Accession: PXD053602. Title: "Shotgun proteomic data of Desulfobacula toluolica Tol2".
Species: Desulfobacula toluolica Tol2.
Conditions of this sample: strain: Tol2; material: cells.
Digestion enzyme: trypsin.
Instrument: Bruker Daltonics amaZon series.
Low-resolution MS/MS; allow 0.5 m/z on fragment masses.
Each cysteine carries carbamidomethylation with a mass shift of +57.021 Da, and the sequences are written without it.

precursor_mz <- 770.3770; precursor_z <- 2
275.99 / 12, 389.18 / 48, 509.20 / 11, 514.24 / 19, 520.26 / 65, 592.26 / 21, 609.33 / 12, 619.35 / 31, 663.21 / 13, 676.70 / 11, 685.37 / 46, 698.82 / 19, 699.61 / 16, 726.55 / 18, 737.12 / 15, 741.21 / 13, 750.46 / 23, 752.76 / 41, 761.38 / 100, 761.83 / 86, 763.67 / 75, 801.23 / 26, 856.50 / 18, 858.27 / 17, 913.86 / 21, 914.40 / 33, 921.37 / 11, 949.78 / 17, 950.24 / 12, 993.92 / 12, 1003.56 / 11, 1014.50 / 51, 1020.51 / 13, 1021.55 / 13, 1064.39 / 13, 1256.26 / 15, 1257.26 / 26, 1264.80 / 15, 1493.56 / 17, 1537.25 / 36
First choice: GILNQTYMVMLEK (prob. 99%)
Modified residues: none | Error: -28.7 ppm | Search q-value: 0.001 | From protein: MetH: 5-methyltetrahydrofolate corrinoid/iron-sulfur protein methyltransferase (metH, K0NKT0) | Location: 218-230 | Organism: Desulfobacula toluolica | Measured neutral mass: 1538.739 Da | Residues the ladder does not order: G1-I2, L3-Q5, T6-Y7, L11-K13
Explained peaks:
y(3): 389.18
y(4): 520.26
y(5): 619.35
y(6): 750.46
y(8): 1014.50
y(11)^2: 685.37
b(8): 921.37
b(9): 1020.51
b(5)-NH3: 509.20
b(6)-H2O: 609.33
b(9)-NH3: 1003.56
prec-H2O^2: 761.38